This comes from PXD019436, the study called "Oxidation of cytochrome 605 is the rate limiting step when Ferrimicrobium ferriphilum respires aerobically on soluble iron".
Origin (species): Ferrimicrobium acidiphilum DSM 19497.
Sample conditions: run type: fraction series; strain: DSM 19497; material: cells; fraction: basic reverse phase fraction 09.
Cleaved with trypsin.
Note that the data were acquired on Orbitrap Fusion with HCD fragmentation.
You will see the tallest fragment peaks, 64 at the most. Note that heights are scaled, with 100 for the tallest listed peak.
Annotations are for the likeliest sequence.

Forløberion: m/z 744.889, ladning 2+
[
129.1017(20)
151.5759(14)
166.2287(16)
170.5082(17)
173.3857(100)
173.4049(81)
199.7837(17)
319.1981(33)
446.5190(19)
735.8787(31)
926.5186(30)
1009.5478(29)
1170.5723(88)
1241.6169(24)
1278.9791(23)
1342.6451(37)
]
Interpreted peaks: 129.10 y1-H2O, 319.20 y3, 735.88 p-H2O²⁺, 926.52 b8, 1170.57 b10, 1241.62 b11, 1342.65 b12
Sequence: [Gln->pyro-Glu]-QVIAFLRDEDATK (high, 90%)
Share of listed intensity explained: 45%; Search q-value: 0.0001; From protein: Large ribosomal subunit protein bL17 (rplQ, A0A0D8FXQ4); Residues: 67-79; Organism: Ferrimicrobium acidiphilum; Precursor neutral mass: 1487.763 Da; Residues the ladder does not order: Q1-D8, E9-D10